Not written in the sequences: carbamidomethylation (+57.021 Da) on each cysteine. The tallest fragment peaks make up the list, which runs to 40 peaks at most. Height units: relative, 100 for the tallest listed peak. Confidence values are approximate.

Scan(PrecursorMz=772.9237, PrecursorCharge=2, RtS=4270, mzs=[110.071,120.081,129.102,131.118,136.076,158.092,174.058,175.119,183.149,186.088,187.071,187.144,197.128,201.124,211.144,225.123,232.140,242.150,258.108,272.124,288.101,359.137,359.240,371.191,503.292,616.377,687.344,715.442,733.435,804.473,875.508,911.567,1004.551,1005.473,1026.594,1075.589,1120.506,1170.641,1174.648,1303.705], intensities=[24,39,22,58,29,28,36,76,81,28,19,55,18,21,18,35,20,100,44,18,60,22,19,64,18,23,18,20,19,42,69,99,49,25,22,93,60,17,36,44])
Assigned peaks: 175.119 y1 +R, 359.240 y3 +AL, 733.435 y6 +NFL, 804.473 y7 +A, 875.508 y8 +A, 1004.551 y9 +E, 1075.589 y10 +A, 1174.648 y11 +V, 1303.705 y12 +E, 242.150 b2 +IQ, 371.191 b3 +E, 158.092 y1-NH3, 225.123 b2-NH3, 186.088 internal AN, 258.108 internal QE, 272.124 internal AEA, 120.081 imm(F)
Candidate: IQEVAEAANFLALR (very high, 99%)
Modifications: none | Theoretical neutral mass: 1543.8358 Da | Error: -1.9 ppm | Explained intensity: 51% | Source protein: A disintegrin and metalloproteinase with thrombospondin motifs 7 (ADAMTS7, Q9UKP4) | Position in protein: 727-740 | Precursor neutral mass: 1543.833 Da | Stretches of unproven order: I1-Q2, N9-L11, A12-L13

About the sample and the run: The origin of the sample is Homo sapiens. Sample details: strain: human umbilical vein endothelial cells (HUVEC); material: cell culture supernatant; extract: secreted proteins; treatment: untreated control; method: data-dependent LC-MS/MS, Q Exactive, label-free. Enzyme: trypsin. The data were collected using HCD fragmentation.